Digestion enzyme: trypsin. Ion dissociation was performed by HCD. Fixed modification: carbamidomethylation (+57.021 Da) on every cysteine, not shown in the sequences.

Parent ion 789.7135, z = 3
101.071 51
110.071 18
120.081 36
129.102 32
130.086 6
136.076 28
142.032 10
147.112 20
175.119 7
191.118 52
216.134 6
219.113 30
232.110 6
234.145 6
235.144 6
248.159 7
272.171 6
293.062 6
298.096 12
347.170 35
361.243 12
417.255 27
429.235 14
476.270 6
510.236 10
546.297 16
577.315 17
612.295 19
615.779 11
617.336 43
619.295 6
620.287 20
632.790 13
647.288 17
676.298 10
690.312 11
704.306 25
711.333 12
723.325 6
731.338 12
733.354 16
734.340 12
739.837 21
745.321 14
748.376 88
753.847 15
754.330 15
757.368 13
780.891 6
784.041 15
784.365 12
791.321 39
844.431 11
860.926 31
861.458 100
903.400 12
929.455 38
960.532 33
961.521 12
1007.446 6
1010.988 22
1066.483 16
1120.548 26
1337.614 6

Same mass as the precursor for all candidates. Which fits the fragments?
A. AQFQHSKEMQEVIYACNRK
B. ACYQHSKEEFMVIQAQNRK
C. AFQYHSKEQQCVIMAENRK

It's C: AFQYHSKEQQCVIMAENRK. Matched b and y ions stand at 5 for A, 2 for B and 17 for C.

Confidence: very strong
Fragment assignments:
m/z 861.46: y7
m/z 748.38: y6
m/z 191.12: a2
m/z 101.07: immonium Q
m/z 617.34: y5
m/z 929.46: y15 2+
m/z 120.08: immonium F
m/z 347.17: b3
m/z 960.53: y8
m/z 129.10: y1-H2O
m/z 860.93: y14 2+
m/z 219.11: b2
m/z 136.08: immonium Y
m/z 417.26: y3
m/z 1120.55: y9
m/z 704.31: b11 2+
m/z 1010.99: y16 2+
m/z 147.11: y1
m/z 110.07: immonium H
m/z 647.29: b5
m/z 546.30: y4
m/z 753.85: b12 2+
m/z 784.04: parent-NH3 3+
m/z 745.32: b12-NH3 2+
m/z 731.34: y6-NH3
m/z 844.43: y7-NH3
m/z 615.78: b10-NH3 2+
m/z 510.24: b4
m/z 619.30: a5
m/z 130.09: y1-NH3
m/z 216.13: SK internal